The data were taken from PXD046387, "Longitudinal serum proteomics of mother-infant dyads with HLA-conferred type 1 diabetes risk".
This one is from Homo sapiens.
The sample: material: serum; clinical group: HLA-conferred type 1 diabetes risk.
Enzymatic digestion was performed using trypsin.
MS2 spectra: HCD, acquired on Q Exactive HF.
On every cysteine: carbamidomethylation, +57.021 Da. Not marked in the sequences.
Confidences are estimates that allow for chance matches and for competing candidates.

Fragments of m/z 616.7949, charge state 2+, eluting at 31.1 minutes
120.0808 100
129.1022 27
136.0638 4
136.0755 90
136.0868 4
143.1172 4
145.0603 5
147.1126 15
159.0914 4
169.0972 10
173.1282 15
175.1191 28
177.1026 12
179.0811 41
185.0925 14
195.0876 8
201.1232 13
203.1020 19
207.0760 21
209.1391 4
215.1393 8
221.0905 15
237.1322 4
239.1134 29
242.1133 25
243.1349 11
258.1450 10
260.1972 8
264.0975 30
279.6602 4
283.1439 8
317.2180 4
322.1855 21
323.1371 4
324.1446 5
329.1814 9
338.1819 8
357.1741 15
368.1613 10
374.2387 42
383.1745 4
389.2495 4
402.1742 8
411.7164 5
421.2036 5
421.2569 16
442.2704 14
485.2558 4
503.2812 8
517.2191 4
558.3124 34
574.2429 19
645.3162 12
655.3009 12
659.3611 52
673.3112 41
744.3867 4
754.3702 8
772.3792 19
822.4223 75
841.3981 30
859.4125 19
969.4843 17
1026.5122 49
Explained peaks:
- 120.0808: imm(F)
- 136.0755: imm(Y)
- 175.1191: y1
- 179.0811: a1
- 207.0760: b1
- 209.1391: internal HV-CO
- 237.1322: internal HV
- 239.1134: internal TH
- 264.0975: b2
- 279.6602: y4++
- 322.1855: y2
- 338.1819: internal THV
- 368.1613: internal GFY
- 383.1745: a3
- 402.1742: internal YTH
- 411.7164: y6++
- 421.2569: y3
- 485.2558: y7++
- 558.3124: y4
- 659.3611: y5
- 822.4223: y6
- 969.4843: y7
- 1026.5122: y8
Peptide candidates:
  (carb)-YGFYTHVFR | 85%
Molecular formula: C60H77N15O14 | Calculated mass: 1231.5774 Da | Mass error: -1.8 ppm | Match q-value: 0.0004 | Neutral mass: 1231.575 Da